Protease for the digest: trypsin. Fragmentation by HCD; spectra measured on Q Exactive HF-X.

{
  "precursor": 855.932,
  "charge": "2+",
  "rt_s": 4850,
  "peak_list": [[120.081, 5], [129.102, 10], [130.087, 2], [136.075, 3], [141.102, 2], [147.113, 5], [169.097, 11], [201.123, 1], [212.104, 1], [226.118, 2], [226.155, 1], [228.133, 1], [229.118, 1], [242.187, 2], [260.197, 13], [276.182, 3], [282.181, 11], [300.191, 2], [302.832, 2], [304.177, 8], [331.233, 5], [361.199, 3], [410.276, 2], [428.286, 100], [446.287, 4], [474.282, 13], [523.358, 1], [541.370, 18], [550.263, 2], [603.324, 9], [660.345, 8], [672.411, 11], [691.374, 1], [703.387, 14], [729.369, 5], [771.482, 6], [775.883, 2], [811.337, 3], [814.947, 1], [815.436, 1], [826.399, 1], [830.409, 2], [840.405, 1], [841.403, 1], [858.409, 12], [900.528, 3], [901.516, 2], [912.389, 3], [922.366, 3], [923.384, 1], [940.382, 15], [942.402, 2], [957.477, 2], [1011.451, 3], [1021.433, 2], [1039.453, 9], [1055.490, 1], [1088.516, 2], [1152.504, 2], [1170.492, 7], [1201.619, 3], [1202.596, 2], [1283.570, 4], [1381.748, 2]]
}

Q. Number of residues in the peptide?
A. Residue count: 15.

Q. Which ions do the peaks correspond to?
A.
ion	m/z
y1	147.11
y2	260.20
y3	331.23
y4	428.29
y5	541.37
y6	672.41
y7	771.48
y8	900.53
b2	304.18
b3	361.20
b4	474.28
b5	603.32
b6	660.35
b7	811.34
b8	940.38
b9	1039.45
b10	1170.49
b11	1283.57
y1-H2O	129.10
y1-NH3	130.09
y2-H2O	242.19
y4-H2O	410.28
b8-H2O	922.37
b9-H2O	1021.43
a2	276.18
a4	446.29
a8	912.39
a9	1011.45
internal PA-CO	141.10
internal PA	169.10
internal EV-CO	201.12
internal EV	229.12
internal IPA	282.18
Imm-F	120.08

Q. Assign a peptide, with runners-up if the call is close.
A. RFGLEGC[+47.9847]EVMIPALK (prob. 0.90)

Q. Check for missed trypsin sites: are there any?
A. No cut occurred after R1, so the count is 1.

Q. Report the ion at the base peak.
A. m/z 428.286 is due to y4, that is, the last 4 residues (PALK), charge 1+.

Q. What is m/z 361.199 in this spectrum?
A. Peak at m/z 361.199, assigned b3: the first 3 residues (RFG), charge 1+.

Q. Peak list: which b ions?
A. b2, b3, b4, b5, b6, b7, b8, b9, b10 and b11.